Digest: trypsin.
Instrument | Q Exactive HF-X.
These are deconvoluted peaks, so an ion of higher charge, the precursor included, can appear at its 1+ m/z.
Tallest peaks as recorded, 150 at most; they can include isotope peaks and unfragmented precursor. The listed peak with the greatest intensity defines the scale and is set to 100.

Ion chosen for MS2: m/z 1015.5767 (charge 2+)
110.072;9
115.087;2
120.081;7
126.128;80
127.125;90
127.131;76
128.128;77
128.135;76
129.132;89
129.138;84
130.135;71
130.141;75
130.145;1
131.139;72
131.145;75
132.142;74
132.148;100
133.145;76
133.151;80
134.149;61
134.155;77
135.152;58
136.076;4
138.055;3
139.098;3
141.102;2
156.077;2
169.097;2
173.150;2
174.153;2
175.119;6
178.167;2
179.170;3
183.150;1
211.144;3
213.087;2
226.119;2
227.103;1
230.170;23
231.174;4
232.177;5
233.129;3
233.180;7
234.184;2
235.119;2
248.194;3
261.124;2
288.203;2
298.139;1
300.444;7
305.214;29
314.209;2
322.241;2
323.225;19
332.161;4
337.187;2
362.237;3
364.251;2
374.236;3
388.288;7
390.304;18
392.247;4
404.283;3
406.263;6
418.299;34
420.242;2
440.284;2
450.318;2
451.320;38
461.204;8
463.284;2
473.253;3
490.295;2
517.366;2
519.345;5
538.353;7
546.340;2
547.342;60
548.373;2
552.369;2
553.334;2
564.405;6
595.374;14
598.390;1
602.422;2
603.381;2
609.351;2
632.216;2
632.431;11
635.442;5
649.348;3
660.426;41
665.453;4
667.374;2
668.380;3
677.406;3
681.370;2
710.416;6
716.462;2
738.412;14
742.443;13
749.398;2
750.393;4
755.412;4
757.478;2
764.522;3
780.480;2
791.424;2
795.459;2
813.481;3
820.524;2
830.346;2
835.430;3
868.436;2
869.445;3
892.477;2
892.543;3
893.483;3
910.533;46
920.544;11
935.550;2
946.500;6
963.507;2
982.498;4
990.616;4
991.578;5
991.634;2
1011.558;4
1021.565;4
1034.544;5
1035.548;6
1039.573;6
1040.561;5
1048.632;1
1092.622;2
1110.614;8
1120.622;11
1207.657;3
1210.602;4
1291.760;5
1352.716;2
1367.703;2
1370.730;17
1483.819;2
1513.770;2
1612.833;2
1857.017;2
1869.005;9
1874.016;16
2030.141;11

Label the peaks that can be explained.
mz,ion
451.32,y1
538.35,y2
595.37,y3
742.44,y4
813.48,y5
910.53,y6
1039.57,y7
1110.61,y8
1370.73,y10
1483.82,y11
418.30,b1
547.34,b2
660.43,b3
757.48,b4
920.54,b5
991.58,b6
1120.62,b7
1021.57,y7-H2O
1352.72,y10-H2O
390.30,a1
519.35,a2
632.43,a3
892.54,a5
1092.62,a7
2030.14,p
141.10,internal PA-CO
169.10,internal PA
183.15,internal LP-CO
211.14,internal LP
227.10,internal EP
233.13,internal PY-CO
261.12,internal PY
298.14,internal AEP
332.16,internal PYA
461.20,internal PYAE
120.08,Imm-F
136.08,Imm-Y
305.21,tag ion
126.13,tag reporter
127.13,tag reporter
127.13,tag reporter
128.13,tag reporter
128.14,tag reporter
129.13,tag reporter
129.14,tag reporter
130.14,tag reporter
130.14,tag reporter
130.15,tag reporter
131.14,tag reporter
131.15,tag reporter
132.14,tag reporter
132.15,tag reporter
133.15,tag reporter
133.15,tag reporter
134.15,tag reporter
134.16,tag reporter
135.15,tag reporter

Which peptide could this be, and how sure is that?
#1 (+304.21)-IELPYAEPAFGSK(+304.21) - 99%

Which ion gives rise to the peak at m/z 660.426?
m/z 660.426, ion b3, the first 3 residues (IEL), charge 1+.

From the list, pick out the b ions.
b1, b2, b3, b4, b5, b6 and b7.

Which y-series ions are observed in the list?
y1, y2, y3, y4, y5, y6, y7, y8, y10 and y11.

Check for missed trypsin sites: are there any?
No.